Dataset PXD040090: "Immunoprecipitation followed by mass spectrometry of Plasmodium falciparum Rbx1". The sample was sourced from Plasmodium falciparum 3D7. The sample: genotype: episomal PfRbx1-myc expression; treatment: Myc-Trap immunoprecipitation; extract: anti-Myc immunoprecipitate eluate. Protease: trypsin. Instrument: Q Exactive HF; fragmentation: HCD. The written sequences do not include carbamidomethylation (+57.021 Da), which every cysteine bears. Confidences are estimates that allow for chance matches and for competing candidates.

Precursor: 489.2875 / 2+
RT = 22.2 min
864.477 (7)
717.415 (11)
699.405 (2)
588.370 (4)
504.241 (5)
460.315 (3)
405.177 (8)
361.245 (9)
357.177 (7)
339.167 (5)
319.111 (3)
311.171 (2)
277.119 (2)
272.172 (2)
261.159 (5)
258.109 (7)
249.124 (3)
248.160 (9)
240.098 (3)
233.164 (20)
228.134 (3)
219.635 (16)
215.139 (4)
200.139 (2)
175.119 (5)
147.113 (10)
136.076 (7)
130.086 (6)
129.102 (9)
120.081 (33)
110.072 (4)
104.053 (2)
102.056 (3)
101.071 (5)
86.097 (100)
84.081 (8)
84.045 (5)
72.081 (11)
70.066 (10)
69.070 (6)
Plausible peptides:
* IFEQVITK [very high, 99%]
Modified residues: none; Chemical formula: C46H76N10O13; Error: +1.1 ppm; Explained intensity: 84%; Protein match: Uncharacterized protein (PF3D7_0412200, Q9U0G8); Protein's organism: Plasmodium falciparum; Residues the ladder does not order: none
Explained peaks:
72.081,V immonium
84.045,E-H2O immonium
84.081,K-NH3 immonium
86.097,L/I immonium
101.071,Q immonium
102.056,E immonium
120.081,F immonium
129.102,y1-H2O
130.086,y1-NH3
147.113,y1
200.139,internal QV-CO
215.139,internal IT
228.134,internal QV
233.164,a2
240.098,internal EQ-H2O
248.160,y2
249.124,internal FE-CO
258.109,internal EQ
261.159,b2
277.119,internal FE
339.167,internal EQV-H2O
357.177,internal EQV
361.245,y3
405.177,internal FEQ
460.315,y4
504.241,internal FEQV
588.370,y5
699.405,y6-H2O
717.415,y6
864.477,y7